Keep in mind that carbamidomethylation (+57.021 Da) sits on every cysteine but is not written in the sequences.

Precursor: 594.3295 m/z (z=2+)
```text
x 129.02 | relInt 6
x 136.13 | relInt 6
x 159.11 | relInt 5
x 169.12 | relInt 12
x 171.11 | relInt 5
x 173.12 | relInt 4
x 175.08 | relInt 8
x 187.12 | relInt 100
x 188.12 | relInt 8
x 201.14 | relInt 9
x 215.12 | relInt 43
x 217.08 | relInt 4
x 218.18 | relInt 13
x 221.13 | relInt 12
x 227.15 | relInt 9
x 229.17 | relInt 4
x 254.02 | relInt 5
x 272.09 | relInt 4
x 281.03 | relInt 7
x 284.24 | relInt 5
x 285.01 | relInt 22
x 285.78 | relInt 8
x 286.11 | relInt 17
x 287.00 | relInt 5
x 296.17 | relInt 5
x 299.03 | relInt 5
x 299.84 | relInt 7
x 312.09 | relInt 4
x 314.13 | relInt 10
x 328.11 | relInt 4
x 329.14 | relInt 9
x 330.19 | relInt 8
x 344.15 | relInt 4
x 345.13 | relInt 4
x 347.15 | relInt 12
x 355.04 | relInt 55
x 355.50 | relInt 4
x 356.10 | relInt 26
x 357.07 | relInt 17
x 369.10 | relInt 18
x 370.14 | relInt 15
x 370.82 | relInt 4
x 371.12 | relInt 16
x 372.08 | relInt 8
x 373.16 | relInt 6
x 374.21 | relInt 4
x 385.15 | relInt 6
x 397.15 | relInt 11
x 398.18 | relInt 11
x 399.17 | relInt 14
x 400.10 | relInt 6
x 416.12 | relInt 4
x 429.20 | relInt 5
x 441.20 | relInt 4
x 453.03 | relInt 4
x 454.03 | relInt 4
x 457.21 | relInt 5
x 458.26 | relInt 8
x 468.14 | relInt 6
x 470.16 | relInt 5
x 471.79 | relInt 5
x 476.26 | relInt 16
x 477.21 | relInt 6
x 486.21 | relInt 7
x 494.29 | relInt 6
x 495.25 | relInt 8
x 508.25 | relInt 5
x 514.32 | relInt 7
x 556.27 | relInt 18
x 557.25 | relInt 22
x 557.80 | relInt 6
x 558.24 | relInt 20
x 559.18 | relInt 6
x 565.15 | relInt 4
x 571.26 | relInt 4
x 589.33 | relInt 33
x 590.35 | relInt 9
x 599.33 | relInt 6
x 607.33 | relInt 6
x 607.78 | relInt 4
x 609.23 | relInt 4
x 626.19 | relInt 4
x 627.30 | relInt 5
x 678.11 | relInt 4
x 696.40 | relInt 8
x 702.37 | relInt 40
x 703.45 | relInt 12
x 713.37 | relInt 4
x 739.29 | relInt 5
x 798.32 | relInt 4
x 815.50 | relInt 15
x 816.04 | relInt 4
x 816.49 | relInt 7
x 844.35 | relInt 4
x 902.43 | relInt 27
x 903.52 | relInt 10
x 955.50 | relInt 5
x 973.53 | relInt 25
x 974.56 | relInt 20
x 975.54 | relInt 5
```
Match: DVASLLLEEAK
Estimated confidence: confident, 99%
Monoisotopic mass: 1186.6445 Da | Intensity explained: 47% | Bonds covered: 8 of 10 | From protein: Uncharacterized protein (Tery_3614, Q10YI8) | Precursor neutral mass: 1186.644 Da | Residues whose order the peaks leave open: D1-V2, A10-K11
Ions assigned: 187.12 [a2], 355.04 [b4-H2O], 215.12 [b2], 702.37 [y6], 589.33 [y5], 902.43 [y8], 973.53 [y9], 974.56 [y9 13C], 286.11 [b3], 476.26 [y4], 815.50 [y7], 218.18 [y2], 347.15 [y3], 703.45 [y6 13C], 903.52 [y8 13C], 590.35 [y5 13C], 329.14 [y3-H2O], 201.14 [y2-NH3], 458.26 [y4-H2O or a5], 486.21 [b5], 468.14 [b5-H2O], 599.33 [b6], 477.21 [y4 13C], 955.50 [y9-H2O], 345.13 [a4]

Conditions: The sample material stems from Trichodesmium erythraeum IMS101. Experimental condition: strain: IMS101. Enzymatic digestion was performed using trypsin. The spectra were recorded on Orbitrap Fusion. MS2 resolution: low (0.5 m/z tolerance).